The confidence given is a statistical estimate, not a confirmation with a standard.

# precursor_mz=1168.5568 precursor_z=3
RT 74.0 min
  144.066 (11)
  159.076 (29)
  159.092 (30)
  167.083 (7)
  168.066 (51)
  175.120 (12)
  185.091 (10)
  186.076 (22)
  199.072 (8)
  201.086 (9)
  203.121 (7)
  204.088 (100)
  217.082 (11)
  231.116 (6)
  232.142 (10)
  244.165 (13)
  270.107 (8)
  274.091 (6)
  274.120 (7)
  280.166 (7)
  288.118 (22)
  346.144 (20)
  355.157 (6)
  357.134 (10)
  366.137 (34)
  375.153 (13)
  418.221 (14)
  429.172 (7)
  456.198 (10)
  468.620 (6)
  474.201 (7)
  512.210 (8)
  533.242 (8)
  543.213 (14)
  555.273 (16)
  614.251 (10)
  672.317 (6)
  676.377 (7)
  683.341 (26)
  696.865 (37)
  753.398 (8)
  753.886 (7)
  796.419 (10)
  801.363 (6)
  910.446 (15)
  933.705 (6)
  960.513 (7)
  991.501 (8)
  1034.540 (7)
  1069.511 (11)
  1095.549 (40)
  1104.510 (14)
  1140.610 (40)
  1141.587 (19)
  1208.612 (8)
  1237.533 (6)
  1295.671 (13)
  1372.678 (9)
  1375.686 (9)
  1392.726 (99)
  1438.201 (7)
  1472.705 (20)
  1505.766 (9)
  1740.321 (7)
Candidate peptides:
- SAESWAESC[Carbamidomethyl]LWEHGPASLLPSIGQNLGAHWGR | 99%
PTMs: carbamidomethylation on C9
Precursor mass error: +0.3 ppm
Matched intensity: 50%
Backbone bonds with an ion: 16 of 31
Protein: Cysteine-rich secretory protein LCCL domain-containing 1 (CRISPLD1, Q9H336)
Protein positions: 95-126
Species: Homo sapiens
Annotated peaks:
  144.066 (11) (n/a)
  159.076 (29) (b2)
  159.092 (30) (imm(W))
  167.083 (7) (int(PS-H2O))
  168.066 (51) (n/a)
  175.120 (12) (y1)
  185.091 (10) (int(PS))
  186.076 (22) (n/a)
  199.072 (8) (int(ES-H2O))
  201.086 (9) (int(AE))
  203.121 (7) (n/a)
  204.088 (100) (n/a)
  217.082 (11) (int(ES))
  231.116 (6) (n/a)
  232.142 (10) (y2)
  244.165 (13) (n/a)
  270.107 (8) (b3-H2O)
  274.091 (6) (n/a)
  274.120 (7) (int(SW))
  280.166 (7) (n/a)
  288.118 (22) (b3)
  346.144 (20) (n/a)
  355.157 (6) (n/a)
  357.134 (10) (b4-H2O)
  366.137 (34) (n/a)
  375.153 (13) (b4)
  418.221 (14) (y3)
  429.172 (7) (n/a)
  456.198 (10) (n/a)
  468.620 (6) (n/a)
  474.201 (7) (int(AESW))
  512.210 (8) (n/a)
  533.242 (8) (n/a)
  543.213 (14) (b5-H2O)
  555.273 (16) (y4)
  614.251 (10) (b6-H2O)
  672.317 (6) (n/a)
  676.377 (7) (n/a)
  683.341 (26) (y6)
  696.865 (37) (y13++)
  753.398 (8) (y14++)
  753.886 (7) (n/a)
  796.419 (10) (y7)
  801.363 (6) (n/a)
  910.446 (15) (y8)
  933.705 (6) (n/a)
  960.513 (7) (n/a)
  991.501 (8) (n/a)
  1034.540 (7) (y20++)
  1069.511 (11) (n/a)
  1095.549 (40) (y10)
  1104.510 (14) (n/a)
  1140.610 (40) (n/a)
  1141.587 (19) (n/a)
  1208.612 (8) (y11)
  1237.533 (6) (n/a)
  1295.671 (13) (y12)
  1372.678 (9) (n/a)
  1375.686 (9) (y13-NH3)
  1392.726 (99) (y13)
  1438.201 (7) (n/a)
  1472.705 (20) (n/a)
  1505.766 (9) (n/a)
  1740.321 (7) (n/a)

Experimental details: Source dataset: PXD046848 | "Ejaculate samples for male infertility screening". This one is from Homo sapiens. Conditions of this sample: material: seminal plasma; clinical group: healthy normozoospermic fertile. Digested with trypsin. Instrument = Q Exactive HF.